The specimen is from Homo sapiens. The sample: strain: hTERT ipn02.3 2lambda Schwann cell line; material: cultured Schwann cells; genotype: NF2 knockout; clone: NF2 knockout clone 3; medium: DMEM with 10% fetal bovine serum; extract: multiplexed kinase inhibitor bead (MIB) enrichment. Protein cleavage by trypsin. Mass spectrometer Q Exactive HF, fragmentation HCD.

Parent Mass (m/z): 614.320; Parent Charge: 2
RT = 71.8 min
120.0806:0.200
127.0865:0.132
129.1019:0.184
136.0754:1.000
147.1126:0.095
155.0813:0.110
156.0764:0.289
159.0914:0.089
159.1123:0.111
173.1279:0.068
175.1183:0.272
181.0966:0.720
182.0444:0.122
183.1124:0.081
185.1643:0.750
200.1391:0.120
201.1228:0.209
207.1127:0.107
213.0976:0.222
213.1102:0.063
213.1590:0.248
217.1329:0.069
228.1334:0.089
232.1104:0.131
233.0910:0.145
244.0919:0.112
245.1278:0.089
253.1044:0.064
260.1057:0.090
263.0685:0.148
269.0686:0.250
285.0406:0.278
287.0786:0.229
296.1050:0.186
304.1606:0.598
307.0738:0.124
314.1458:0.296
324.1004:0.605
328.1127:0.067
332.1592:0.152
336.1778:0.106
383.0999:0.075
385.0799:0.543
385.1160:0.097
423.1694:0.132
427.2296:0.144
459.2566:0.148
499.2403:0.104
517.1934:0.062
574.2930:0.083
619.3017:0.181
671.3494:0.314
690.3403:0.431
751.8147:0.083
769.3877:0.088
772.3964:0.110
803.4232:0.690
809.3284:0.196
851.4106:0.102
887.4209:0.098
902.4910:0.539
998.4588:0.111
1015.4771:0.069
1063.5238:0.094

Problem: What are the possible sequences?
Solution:
1. LVQDTPFLTGH (prob. 0.99)

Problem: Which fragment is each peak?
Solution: immonium F 120.0806, y1 156.0764, a2 185.1643, y2 213.0976, b2 213.1590, y3 314.1458, y6++ 336.1778, y4 427.2296, TPFL internal 459.2566, y9-H2O++ 499.2403, y5 574.2930, y6 671.3494, y7 772.3964, y8 887.4209, y9-NH3 998.4588, y9 1015.4771